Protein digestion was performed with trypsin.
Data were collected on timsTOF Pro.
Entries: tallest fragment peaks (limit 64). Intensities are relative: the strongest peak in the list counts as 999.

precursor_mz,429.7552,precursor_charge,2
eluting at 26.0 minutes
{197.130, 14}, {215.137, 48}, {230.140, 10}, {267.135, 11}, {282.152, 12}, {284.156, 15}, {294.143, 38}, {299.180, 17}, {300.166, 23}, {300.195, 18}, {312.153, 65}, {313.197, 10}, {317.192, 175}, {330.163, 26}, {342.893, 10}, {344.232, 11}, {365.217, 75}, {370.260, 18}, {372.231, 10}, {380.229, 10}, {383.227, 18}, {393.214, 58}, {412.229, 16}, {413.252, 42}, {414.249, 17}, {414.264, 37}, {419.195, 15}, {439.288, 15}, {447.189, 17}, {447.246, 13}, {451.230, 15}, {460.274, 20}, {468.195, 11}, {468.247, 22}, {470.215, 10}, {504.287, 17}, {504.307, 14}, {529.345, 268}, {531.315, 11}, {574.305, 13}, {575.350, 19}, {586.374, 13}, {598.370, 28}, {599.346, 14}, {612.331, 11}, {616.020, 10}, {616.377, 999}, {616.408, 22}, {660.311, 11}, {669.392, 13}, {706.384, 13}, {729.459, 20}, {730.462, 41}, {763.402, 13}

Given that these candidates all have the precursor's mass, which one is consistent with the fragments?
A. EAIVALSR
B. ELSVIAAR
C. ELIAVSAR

Answer: B (ELSVIAAR). Matches (b and y ions) = 1 for A, 5 for B and 2 for C.

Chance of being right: 98%
Peaks accounted for: a2 = 215.137 | y3-H2O = 299.180 | y3-NH3 = 300.166 | b3-H2O = 312.153 | y3 = 317.192 | b3 = 330.163 | y4-NH3 = 413.252 | y5 = 529.345 | y6-H2O = 598.370 | y6-NH3 = 599.346 | y6 = 616.377 | y7 = 729.459